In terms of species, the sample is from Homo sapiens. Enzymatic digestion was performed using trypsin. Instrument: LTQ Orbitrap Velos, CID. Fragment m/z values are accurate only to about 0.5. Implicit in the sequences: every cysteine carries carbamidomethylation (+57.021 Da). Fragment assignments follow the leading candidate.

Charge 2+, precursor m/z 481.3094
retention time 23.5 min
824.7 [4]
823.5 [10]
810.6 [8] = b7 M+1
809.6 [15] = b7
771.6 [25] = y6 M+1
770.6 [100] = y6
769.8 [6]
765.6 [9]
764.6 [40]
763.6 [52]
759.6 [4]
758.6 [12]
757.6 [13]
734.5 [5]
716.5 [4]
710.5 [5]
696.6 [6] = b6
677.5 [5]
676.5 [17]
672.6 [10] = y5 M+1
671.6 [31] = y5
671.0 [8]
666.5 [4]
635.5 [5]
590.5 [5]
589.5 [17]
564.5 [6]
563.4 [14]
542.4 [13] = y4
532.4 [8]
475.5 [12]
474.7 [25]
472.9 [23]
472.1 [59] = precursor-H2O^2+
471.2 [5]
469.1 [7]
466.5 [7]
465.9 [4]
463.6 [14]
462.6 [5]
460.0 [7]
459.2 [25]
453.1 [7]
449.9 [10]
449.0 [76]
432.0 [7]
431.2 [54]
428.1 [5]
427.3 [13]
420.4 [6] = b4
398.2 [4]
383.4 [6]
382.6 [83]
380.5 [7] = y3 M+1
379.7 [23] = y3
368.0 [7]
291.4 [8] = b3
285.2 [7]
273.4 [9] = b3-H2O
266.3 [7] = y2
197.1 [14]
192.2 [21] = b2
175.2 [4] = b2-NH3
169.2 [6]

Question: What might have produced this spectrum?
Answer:
1. GK(+6)VEYLLK(+6), probability 99%

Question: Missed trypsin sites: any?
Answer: Count: 0.

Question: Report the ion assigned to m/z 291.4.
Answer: At m/z 291.4: b3, corresponding to the first 3 residues (GKV), charge 1+.